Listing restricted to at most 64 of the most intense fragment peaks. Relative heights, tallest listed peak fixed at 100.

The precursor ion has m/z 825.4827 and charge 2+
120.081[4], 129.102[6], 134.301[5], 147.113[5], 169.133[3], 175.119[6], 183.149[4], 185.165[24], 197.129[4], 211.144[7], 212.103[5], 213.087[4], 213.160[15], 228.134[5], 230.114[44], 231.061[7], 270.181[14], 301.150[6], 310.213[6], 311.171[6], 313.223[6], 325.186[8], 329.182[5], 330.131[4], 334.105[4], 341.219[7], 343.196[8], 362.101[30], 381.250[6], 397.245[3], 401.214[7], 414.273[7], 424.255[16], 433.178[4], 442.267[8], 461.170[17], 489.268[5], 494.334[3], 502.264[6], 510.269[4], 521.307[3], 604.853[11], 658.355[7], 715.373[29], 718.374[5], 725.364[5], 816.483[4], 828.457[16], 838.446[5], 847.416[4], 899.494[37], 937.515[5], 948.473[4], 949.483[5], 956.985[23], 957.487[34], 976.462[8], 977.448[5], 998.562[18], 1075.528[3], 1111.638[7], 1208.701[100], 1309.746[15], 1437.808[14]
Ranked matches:
1. LVGATPLVAIGGVTPER 0.99
Modified residues: none
Elemental formula: C74H128N20O22
Calculated monoisotopic mass: 1648.9512 Da
Bonds covered: 13 of 16
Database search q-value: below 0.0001
From protein: Thiamine-phosphate diphosphorylase (Pden_0038, A1AY11)
Protein positions: 146-162
Species: Paracoccus denitrificans
Precursor neutral mass: 1648.951 Da
Order not fixed by the main ion series: L1-V2, G12-V13, P15-E16
Labelled peaks: y1 (175.12) | y3 (401.21) | y4 (502.26) | y6 (658.36) | y7 (715.37) | y8 (828.46) | y9 (899.49) | y10 (998.56) | y11 (1111.64) | y12 (1208.70) | y12++ (604.85) | y13 (1309.75) | y15 (1437.81) | b2 (213.16) | b3 (270.18) | b4 (341.22) | b5 (442.27) | b5-H2O (424.26) | b6-H2O (521.31) | a2 (185.17) | a4 (313.22) | a5 (414.27) | precursor-H2O++ (816.48) | internal PL-CO (183.15) | internal PL (211.14) | internal GAT-H2O (212.10) | internal VGA (228.13) | internal GAT (230.11) | internal PLV (310.21) | internal VGAT (329.18) | internal PLVA (381.25) | internal PLVAI (494.33)
Probably co-isolated: DDMVVPPTKWDLVEETQDQVK (3+), giving y1 (147.11) | b2 (231.06) | b3 (362.10) | b4 (461.17) | y4 (489.27) | y6 (718.37) | y7 (847.42) | y8 (976.46) | y9 (1075.53)

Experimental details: Source species: Paracoccus denitrificans SD1. Recorded for this sample: material: cells. The proteins underwent trypsin digestion. Acquisition: HCD on Orbitrap Exploris 480.